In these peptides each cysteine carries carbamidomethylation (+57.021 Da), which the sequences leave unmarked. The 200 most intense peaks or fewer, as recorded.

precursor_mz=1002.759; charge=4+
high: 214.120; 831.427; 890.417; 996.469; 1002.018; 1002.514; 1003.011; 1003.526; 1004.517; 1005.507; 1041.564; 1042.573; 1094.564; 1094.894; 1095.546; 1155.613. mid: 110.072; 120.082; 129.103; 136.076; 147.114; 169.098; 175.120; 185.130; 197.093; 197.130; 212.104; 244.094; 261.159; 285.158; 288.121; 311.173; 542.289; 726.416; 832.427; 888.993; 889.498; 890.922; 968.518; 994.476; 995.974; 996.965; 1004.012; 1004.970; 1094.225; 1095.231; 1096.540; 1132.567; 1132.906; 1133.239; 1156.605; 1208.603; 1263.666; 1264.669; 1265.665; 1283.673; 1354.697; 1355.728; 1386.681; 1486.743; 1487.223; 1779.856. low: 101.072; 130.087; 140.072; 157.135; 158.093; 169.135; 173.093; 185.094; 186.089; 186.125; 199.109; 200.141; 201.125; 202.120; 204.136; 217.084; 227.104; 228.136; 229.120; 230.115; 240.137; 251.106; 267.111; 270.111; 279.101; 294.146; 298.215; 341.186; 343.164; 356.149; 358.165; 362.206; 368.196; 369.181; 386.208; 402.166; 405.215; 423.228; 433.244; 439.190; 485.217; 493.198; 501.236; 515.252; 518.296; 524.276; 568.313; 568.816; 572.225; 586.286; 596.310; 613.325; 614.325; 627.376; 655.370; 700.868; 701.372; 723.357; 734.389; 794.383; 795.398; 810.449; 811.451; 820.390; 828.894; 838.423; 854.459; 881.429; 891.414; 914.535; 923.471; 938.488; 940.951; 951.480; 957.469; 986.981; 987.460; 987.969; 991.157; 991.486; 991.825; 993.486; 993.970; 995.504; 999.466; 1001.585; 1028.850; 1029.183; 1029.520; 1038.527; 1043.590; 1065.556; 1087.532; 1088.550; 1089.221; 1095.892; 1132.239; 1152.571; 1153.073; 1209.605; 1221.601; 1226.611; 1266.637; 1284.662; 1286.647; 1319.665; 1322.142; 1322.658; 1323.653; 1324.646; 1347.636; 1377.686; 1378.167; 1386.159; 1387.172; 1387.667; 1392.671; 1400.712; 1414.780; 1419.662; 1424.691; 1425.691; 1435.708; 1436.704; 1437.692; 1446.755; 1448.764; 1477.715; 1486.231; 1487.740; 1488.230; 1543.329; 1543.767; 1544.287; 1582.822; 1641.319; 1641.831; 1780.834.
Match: VNATDINPVITVENSHIQNCIQFHPDIQTLYATGGK
P(correct): 90%
Other contenders: none
Modified residues: only the fixed ones | Bonds covered: 22 of 35 | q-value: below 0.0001 | Organism: Candida albicans | Order not fixed by the main ion series: V1-N2, P8-V9, N14-H16, I17-I21, Q22-F23, P25-Q28, T29-L30
Fragment ions:
147.114,y1
204.136,y2
261.159,y3
362.206,y4
433.244,y5
596.310,y6
810.449,y8
1263.666,y12
1400.712,y13
700.868,y13^2+
838.423,y15^2+
1152.571,y20^2+
881.429,y23^3+
1386.159,y24^2+
1435.708,y25^2+
957.469,y25^3+
1486.231,y26^2+
991.157,y26^3+
1028.850,y27^3+
1094.225,y29^3+
1132.239,y30^3+
214.120,b2
285.158,b3
386.208,b4
501.236,b5
129.103,y1-18
130.087,y1-17
173.093,y4-17^2+
1087.532,y19-17^2+
1477.715,y26-17^2+
197.093,b2-17
368.196,b4-18
369.181,b4-17
1641.319,b29-18^2+
186.125,a2
212.104,int(ATG-18)
230.115,int(ATG)
270.111,int(ATD-18)
288.121,int(ATD)
311.173,int(NPV)
343.164,int(DIN)
402.166,int(NATD)
101.072,Q immonium
110.072,H immonium
120.082,F immonium
136.076,Y immonium
701.372,y13^2+ 13C
811.451,y8 13C
991.486,y26^3+ 13C
991.825,y26^3+ 13C2
1029.183,y27^3+ 13C
1029.520,y27^3+ 13C2
1094.564,y29^3+ 13C
1094.894,y29^3+ 13C2
1095.231,y29^3+ 13C3
1132.567,y30^3+ 13C
1132.906,y30^3+ 13C2
1133.239,y30^3+ 13C3
1153.073,y20^2+ 13C
1264.669,y12 13C
1265.665,y12 13C2
1486.743,y26^2+ 13C
1641.831,b29-18^2+ 13C

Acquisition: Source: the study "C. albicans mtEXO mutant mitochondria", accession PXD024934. Organism: Candida albicans. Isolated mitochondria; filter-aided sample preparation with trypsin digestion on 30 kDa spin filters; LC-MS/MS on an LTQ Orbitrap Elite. Recorded for this sample: material: isolated mitochondria; extract: FASP trypsin digest. Digestion: trypsin. Peptides were fragmented with HCD and the spectra were recorded on LTQ Orbitrap Elite.